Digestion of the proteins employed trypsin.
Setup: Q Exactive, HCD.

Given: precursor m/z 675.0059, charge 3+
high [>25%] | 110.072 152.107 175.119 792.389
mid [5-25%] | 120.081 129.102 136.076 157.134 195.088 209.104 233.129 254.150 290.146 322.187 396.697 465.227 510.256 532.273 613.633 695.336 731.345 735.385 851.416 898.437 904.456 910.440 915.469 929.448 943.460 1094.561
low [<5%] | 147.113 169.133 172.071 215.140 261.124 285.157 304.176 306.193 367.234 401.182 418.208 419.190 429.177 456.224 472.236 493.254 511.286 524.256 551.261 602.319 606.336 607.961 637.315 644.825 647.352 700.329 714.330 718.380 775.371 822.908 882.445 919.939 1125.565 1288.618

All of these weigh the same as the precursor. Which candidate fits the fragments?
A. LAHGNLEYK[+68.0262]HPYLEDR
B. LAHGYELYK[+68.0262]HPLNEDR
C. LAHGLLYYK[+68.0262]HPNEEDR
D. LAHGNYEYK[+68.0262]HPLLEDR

Candidate A, LAHGNLEYK[+68.0262]HPYLEDR.

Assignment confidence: highly likely
Fragment ions:
175.119  y1 +R
290.146  y2 +D
419.190  y3 +E
532.273  y4 +L
695.336  y5 +Y
792.389  y6 +P
396.697  y6++
929.448  y7 +H
465.227  y7++
1125.565  y8 +K[+68.0262]
1288.618  y9 +Y
644.825  y9++
822.908  y12++ +NLE
851.416  y13++ +G
919.939  y14++ +H
613.633  y14+++
637.315  y15+++ +A
322.187  b3 +LAH
493.254  b5 +GN
606.336  b6 +L
735.385  b7 +E
898.437  b8 +Y
1094.561  b9 +K[+68.0262]
401.182  y3-H2O
775.371  y6-NH3
456.224  y7-H2O++
700.329  y10-H2O++
304.176  b3-H2O
157.134  a2
172.071  int. GN
195.088  int. HG
209.104  int. AH
233.129  int. PY-CO
261.124  int. PY
285.157  int. GNL
602.319  int. LEYK[+68.0262]
110.072  imm H
136.076  imm Y